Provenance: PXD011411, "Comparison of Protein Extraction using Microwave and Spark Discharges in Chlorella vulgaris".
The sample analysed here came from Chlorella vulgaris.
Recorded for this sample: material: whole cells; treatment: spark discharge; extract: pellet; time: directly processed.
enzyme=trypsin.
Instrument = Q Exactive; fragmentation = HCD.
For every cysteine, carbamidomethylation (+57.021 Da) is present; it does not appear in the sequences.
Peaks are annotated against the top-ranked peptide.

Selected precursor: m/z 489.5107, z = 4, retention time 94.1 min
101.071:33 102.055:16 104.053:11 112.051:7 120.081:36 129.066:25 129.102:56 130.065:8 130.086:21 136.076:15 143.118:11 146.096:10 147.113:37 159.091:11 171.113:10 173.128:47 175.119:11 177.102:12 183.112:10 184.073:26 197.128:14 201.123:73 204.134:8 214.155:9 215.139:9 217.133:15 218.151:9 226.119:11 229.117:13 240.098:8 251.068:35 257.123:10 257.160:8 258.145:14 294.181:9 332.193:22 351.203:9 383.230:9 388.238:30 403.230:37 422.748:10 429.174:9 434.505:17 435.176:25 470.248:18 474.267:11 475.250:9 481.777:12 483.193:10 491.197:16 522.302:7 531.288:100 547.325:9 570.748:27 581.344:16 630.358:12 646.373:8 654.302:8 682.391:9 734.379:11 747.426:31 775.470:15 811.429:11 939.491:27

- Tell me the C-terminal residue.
  Lysine, i.e. K.

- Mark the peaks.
  147.11 -> y1 +K, 332.19 -> y3 +GQ, 403.23 -> y4 +A, 474.27 -> y5 +A, 531.29 -> y6 +G, 630.36 -> y7 +V, 351.20 -> y8++ +A, 129.07 -> b2 +AG, 581.34 -> b6, 682.39 -> b7 +T, 811.43 -> b8 +E, 939.49 -> b9 +Q, 470.25 -> b9++, 129.10 -> y1-H2O, 130.09 -> y1-NH3, 257.16 -> y2-H2O, 258.15 -> y2-NH3, 177.10 -> b4-H2O++, 226.12 -> b5-NH3++, 101.07 -> a2, 257.12 -> int(AGQ), 102.06 -> imm E

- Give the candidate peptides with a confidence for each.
  AGNKPITEQISDAVGAAGQK, 0.99

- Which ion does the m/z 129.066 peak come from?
  m/z 129.066 corresponds to b2, i.e. the first 2 residues (AG), charge 1+.

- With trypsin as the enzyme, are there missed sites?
  Zero.

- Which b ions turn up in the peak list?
  b2, b6, b7, b8 and b9.

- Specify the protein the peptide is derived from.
  Antifreeze protein (hiC12, Q9SLP7), residues 2 to 21 (shared; other genes: 1).